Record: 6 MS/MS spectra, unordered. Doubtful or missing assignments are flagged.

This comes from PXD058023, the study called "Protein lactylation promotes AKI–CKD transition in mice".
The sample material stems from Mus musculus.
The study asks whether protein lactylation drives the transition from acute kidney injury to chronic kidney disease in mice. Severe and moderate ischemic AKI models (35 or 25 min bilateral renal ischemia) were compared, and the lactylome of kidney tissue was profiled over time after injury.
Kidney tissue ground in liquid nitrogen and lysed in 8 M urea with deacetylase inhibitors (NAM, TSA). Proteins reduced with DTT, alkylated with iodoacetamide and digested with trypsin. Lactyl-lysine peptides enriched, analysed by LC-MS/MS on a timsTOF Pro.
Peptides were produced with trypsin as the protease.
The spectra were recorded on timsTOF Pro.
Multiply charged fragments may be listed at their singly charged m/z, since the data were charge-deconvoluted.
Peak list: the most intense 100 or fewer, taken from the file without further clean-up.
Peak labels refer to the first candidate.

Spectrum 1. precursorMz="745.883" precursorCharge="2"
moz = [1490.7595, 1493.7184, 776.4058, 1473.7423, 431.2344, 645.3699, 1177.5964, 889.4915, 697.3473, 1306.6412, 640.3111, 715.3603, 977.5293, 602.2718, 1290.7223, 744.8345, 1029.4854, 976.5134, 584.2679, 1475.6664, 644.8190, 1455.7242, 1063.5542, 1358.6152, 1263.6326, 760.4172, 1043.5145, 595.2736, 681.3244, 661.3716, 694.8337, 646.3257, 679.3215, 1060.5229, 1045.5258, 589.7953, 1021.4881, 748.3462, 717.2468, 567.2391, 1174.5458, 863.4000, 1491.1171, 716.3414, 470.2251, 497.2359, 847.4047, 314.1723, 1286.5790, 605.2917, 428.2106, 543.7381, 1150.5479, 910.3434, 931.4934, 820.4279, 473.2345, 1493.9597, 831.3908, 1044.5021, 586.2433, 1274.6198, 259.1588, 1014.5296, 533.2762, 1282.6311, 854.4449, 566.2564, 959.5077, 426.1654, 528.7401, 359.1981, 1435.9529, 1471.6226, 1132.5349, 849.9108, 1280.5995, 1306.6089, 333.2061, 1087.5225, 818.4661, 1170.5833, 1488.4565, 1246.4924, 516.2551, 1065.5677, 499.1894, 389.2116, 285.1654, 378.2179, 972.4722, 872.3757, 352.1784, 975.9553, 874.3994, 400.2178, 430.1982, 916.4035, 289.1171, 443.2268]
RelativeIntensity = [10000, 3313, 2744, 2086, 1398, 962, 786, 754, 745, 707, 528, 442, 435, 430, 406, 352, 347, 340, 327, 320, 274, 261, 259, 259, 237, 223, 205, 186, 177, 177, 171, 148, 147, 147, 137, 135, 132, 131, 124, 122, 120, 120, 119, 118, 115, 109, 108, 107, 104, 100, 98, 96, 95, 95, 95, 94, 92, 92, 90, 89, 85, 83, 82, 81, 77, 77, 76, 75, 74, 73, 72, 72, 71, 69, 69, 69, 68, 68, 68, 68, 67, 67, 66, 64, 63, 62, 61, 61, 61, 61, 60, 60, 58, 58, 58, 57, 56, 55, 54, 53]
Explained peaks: 431.2344 y4, 645.3699 y5 +K(hib), 776.4058 y6 +M, 889.4915 y7 +I, 976.5134 y8 +S, 1063.5542 y9 +S, 1177.5964 y10 +N, 1306.6412 y11 +E, 314.1723 b3 +ALE, 428.2106 b4 +N, 602.2718 b6 +SS, 715.3603 b7 +I, 1060.5229 b9 +MK(hib), 285.1654 y2-H2O, 644.8190 y11-H2O 2+, 497.2359 b5-H2O, 584.2679 b6-H2O, 697.3473 b7-H2O, 1043.5145 b9-NH3, 1170.5833 b11-H2O, 400.2178 a4, 1490.7595 precursor
Putative peptide: ALENSSIMK(hib)GAQR
How sure: 0.90
Lower-ranked matches: -
Modified residues: hydroxyisobutyrylation on K9
Intensity explained: 59%
Bonds covered: 8 of 12
Neutral mass: 1489.751 Da
Order not fixed by the main ion series: A1-L2, G10-R13

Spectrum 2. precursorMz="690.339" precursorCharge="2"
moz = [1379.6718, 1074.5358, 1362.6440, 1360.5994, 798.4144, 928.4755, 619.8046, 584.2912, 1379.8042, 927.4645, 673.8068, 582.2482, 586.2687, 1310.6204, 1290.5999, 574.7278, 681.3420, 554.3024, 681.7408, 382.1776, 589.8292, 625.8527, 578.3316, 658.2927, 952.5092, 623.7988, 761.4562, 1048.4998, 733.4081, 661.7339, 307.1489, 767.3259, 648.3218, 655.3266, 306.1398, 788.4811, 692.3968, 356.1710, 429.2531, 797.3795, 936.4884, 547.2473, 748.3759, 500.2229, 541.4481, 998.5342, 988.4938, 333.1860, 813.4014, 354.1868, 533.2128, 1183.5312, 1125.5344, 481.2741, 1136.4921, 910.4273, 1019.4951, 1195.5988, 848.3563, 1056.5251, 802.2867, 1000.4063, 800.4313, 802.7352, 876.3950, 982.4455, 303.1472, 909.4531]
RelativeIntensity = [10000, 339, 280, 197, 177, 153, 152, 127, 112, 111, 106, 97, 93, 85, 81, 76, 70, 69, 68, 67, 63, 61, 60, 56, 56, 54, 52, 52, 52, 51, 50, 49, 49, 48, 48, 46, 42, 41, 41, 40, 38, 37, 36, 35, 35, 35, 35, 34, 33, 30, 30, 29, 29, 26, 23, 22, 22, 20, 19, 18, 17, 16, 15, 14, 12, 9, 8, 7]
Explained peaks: 333.1860 y3 +GTR, 584.2912 y5 +NH, 798.4144 y6 +K(hib), 927.4645 y7 +E, 1074.5358 y8 +F, 306.1398 b3 +AAY, 582.2482 b5 +FE, 910.4273 b7 +K(hib)N, 909.4531 y7-H2O, 1056.5251 y8-H2O, 1290.5999 y10-H2O, 681.3420 precursor-H2O 2+, 1379.6718 precursor
Putative peptide: AAYFEK(hib)NHGTR
How sure: 0.40
Lower-ranked matches: -
Neutral mass: 1378.663 Da

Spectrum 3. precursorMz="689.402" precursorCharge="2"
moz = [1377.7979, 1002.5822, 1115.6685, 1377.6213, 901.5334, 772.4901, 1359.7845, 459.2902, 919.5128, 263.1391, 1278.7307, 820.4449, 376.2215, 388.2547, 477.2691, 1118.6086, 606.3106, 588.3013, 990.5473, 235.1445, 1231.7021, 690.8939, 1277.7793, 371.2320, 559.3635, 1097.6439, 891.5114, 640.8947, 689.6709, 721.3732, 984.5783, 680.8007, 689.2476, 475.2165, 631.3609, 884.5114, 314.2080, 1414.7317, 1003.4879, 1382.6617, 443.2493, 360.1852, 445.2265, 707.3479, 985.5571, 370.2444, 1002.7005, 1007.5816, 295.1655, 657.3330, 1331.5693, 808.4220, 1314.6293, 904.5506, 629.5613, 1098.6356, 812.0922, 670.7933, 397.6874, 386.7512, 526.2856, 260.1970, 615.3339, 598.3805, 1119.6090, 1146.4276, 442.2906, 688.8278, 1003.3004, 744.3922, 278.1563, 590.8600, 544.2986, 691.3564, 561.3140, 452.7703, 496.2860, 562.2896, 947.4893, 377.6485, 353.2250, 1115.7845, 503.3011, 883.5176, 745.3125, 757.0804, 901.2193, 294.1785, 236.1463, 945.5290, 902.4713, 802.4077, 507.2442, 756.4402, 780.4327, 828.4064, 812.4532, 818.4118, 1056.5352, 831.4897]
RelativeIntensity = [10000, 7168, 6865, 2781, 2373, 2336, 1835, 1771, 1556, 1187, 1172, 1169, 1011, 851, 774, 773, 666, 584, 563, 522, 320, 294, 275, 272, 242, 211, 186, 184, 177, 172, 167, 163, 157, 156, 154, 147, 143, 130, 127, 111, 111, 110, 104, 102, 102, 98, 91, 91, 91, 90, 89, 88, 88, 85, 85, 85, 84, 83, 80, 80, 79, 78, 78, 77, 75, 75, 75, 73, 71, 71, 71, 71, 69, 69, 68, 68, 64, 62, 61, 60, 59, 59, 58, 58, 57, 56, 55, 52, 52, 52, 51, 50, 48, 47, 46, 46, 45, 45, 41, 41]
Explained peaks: 260.1970 y2 +IK, 388.2547 y3 +Q, 459.2902 y4 +A, 772.4901 y6 +K(hib)V, 386.7512 y6 2+, 901.5334 y7 +E, 1002.5822 y8 +T, 1115.6685 y9 +I, 1278.7307 y10 +Y, 263.1391 b2 +VY, 376.2215 b3 +I, 477.2691 b4 +T, 606.3106 b5 +E, 820.4449 b6 +K(hib), 919.5128 b7 +V, 990.5473 b8 +A, 1118.6086 b9 +Q, 1231.7021 b10 +I, 370.2444 y3-H2O, 371.2320 y3-NH3, 883.5176 y7-H2O, 884.5114 y7-NH3, 984.5783 y8-H2O, 985.5571 y8-NH3, 1097.6439 y9-H2O, 631.3609 y10-NH3 2+, 588.3013 b5-H2O, 235.1445 a2, 891.5114 a7, 1377.7979 precursor, 314.2080 int K(hib)V, 443.2493 int EK(hib)V, 445.2265 int TEK(hib), 507.2442 int YITE, 544.2986 int TEK(hib)V, 236.1463 a2 M+1, 1119.6090 b9 M+1
Putative peptide: VYITEK(hib)VAQIK
How sure: 0.90
Lower-ranked matches: -
Modified residues: hydroxyisobutyrylation on K6
Intensity explained: 81%
Bonds covered: 10 of 10
Neutral mass: 1376.789 Da
Order not fixed by the main ion series: none

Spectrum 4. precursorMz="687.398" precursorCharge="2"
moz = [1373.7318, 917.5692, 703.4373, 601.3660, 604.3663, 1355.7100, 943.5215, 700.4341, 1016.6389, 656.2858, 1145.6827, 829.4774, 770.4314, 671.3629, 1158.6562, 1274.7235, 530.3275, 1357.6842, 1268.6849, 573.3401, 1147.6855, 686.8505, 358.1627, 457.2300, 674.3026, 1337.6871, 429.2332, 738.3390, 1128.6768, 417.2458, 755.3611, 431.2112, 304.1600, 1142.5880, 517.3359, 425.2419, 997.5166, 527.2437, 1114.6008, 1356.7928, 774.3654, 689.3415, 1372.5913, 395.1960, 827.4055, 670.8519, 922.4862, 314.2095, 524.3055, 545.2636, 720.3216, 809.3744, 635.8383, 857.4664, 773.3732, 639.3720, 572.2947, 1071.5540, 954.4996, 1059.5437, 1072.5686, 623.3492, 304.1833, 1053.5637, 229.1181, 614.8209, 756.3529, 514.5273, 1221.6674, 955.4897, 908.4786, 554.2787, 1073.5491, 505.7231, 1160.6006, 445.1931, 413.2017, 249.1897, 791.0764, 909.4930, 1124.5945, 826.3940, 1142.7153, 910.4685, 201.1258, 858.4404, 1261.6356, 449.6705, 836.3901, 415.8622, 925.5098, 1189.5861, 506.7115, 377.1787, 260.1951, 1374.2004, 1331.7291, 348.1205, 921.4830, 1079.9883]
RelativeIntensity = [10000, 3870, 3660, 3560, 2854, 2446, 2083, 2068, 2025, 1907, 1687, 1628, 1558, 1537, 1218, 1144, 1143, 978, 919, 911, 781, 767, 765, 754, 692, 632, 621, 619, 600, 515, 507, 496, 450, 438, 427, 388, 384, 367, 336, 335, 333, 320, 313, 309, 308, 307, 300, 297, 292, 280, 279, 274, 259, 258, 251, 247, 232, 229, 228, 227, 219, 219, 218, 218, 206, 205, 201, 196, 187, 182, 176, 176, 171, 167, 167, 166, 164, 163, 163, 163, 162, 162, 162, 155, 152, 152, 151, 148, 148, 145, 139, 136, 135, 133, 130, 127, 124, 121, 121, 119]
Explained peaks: 260.1951 y2 +LK, 517.3359 y5 +SAV, 604.3663 y6 +S, 703.4373 y7 +V, 917.5692 y8 +K(hib), 1016.6389 y9 +V, 1145.6827 y10 +E, 573.3401 y10 2+, 1274.7235 y11 +E, 229.1181 b2 +VE, 358.1627 b3 +E, 457.2300 b4 +V, 671.3629 b5 +K(hib), 770.4314 b6 +V, 857.4664 b7 +S, 429.2332 b7 2+, 1114.6008 b10 +SAV, 997.5166 b9-H2O, 201.1258 a2, 572.2947 int EEVK(hib)
Putative peptide: VEEVK(hib)VSSAVLK
How sure: 0.90
Lower-ranked matches: -
Modified residues: hydroxyisobutyrylation on K5
Intensity explained: 34%
Bonds covered: 8 of 11
Neutral mass: 1372.781 Da
Order not fixed by the main ion series: S8-V10, L11-K12

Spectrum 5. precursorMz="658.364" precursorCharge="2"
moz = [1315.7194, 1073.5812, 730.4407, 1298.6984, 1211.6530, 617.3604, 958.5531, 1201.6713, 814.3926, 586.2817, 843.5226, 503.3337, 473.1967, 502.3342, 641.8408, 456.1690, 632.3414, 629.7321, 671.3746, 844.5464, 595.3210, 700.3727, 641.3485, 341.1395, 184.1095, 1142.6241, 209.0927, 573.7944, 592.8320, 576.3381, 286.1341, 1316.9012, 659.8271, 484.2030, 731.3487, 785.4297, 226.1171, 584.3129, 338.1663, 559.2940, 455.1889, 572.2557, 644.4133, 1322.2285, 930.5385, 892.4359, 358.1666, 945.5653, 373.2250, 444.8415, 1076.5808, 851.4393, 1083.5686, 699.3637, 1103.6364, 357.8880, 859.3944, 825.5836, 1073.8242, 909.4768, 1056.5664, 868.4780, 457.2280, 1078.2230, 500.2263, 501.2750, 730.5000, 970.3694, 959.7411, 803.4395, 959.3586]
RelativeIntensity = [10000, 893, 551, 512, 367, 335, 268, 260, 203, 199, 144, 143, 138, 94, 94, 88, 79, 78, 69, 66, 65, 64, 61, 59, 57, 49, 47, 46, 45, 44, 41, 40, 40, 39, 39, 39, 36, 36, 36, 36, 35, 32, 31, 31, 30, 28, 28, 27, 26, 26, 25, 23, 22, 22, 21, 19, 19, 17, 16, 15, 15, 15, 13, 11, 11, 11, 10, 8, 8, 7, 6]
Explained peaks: 502.3342 y3 +LK(hib)R, 617.3604 y4 +D, 730.4407 y5 +I, 843.5226 y6 +I, 958.5531 y7 +D, 1073.5812 y8 +D, 1201.6713 y9 +K, 358.1666 b3 +NKD, 473.1967 b4 +D, 586.2817 b5 +I, 699.3637 b6 +I, 814.3926 b7 +D, 592.8320 y9-NH3 2+, 226.1171 b2-NH3, 341.1395 b3-NH3, 455.1889 b4-H2O, 456.1690 b4-NH3, 671.3746 a6, 1315.7194 precursor, 457.2280 int DDII
Putative peptide: NKDDIIDLK(hib)R
How sure: 0.85
Lower-ranked matches: -
Modified residues: hydroxyisobutyrylation on K9
Intensity explained: 84%
Bonds covered: 7 of 9
Neutral mass: 1314.713 Da
Order not fixed by the main ion series: L8-R10

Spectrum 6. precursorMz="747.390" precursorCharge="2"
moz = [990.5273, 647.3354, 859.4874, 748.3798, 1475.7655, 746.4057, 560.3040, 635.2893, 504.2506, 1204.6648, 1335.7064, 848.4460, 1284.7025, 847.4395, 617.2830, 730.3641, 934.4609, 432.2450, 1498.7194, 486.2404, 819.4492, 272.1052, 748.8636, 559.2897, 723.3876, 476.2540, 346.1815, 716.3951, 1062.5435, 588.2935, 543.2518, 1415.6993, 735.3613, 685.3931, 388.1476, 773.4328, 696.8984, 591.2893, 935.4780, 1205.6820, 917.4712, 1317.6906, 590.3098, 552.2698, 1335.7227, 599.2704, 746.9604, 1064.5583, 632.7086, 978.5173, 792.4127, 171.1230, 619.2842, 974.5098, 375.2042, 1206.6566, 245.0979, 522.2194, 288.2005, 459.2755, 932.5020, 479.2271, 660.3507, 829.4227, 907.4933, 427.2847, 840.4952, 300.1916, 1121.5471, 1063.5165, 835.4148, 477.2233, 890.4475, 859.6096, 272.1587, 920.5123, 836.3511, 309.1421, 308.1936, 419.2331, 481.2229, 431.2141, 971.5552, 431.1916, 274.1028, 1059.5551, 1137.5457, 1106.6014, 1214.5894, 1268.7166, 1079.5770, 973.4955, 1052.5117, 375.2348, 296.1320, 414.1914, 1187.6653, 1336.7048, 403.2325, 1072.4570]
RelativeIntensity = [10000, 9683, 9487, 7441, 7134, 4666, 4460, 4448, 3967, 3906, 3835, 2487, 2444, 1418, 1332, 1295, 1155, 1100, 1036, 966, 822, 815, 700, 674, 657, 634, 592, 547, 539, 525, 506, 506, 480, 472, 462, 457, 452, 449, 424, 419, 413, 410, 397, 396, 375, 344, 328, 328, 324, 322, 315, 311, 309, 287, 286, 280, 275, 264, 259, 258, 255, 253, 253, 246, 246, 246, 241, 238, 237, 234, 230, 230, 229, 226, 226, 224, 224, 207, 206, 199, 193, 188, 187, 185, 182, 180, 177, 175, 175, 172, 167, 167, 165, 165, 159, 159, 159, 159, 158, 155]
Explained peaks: 432.2450 y4, 560.3040 y6 +GA, 647.3354 y7 +S, 859.4874 y9 +LV, 990.5273 y10 +M, 1204.6648 y11 +K(hib), 1335.7064 y12 +M, 504.2506 b4, 635.2893 b5 +M, 847.4395 b7 +LV, 1062.5435 b10 +SGA, 1317.6906 y12-H2O, 272.1052 b3-H2O, 486.2404 b4-H2O, 617.2830 b5-H2O, 730.3641 b6-H2O, 829.4227 b7-H2O, 973.4955 b9-H2O, 476.2540 a4, 819.4492 a7, 300.1916 int LVS, 346.1815 int MK(hib), 477.2233 int MK(hib)M, 1336.7048 y12 M+1
Putative peptide: GTMK(hib)MLVSGAGDIK
How sure: 0.90
Lower-ranked matches: -
Modified residues: hydroxyisobutyrylation on K4
Intensity explained: 56%
Bonds covered: 7 of 13
Neutral mass: 1492.765 Da
Order not fixed by the main ion series: G1-T2, L6-V7, G9-A10, G11-K14